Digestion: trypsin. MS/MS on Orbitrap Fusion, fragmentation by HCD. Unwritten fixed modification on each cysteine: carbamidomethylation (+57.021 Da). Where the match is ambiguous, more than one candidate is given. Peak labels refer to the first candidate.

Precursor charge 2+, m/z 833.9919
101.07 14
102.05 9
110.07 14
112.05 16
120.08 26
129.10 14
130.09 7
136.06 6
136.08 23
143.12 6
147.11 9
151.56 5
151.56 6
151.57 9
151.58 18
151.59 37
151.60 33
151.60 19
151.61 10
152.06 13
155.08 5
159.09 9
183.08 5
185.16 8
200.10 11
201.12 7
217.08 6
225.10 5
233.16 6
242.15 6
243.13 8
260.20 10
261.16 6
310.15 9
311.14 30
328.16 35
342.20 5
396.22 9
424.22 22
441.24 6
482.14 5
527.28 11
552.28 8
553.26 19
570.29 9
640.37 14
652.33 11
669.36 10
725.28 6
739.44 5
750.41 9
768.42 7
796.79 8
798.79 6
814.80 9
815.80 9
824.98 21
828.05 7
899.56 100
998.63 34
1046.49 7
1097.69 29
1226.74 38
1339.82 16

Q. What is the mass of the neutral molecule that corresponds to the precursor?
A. Result 1665.969 Da; calc: (m/z − 1.00728) × 2.

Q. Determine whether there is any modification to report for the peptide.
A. No reportable modification.

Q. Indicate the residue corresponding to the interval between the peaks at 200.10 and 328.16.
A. Between the peaks lies a gap of 128.06, matching glutamine (Q), for which the residue mass is 128.06.

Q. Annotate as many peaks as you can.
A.
147.11 y1
260.20 y2
899.56 y9
998.63 y10
1097.69 y11
1226.74 y12
1339.82 y13
200.10 b2
328.16 b3
441.24 b4
570.29 b5
669.36 b6
768.42 b7
129.10 y1-H2O
130.09 y1-NH3
183.08 b2-NH3
310.15 b3-H2O
311.14 b3-NH3
424.22 b4-NH3
552.28 b5-H2O
553.26 b5-NH3
652.33 b6-NH3
750.41 b7-H2O
101.07 a1
824.98 p-H2O^2
242.15 internal QI
243.13 internal IE
342.20 internal IEV
527.28 internal PSASAL
102.05 imm. E

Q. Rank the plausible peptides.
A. QAQIEVVPSASALIIK
Estimated confidence: confident, 99%
Runners-up: n/a

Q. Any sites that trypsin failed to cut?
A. Zero missed sites.

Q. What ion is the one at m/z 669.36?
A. For m/z 669.36, the assignment is b6: the first 6 residues (QAQIEV), charge 1+.

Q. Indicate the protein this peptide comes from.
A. Large ribosomal subunit protein uL11 (RPL12, P30050), residues 68 to 83.

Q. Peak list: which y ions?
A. y1, y2, y9, y10, y11, y12 and y13.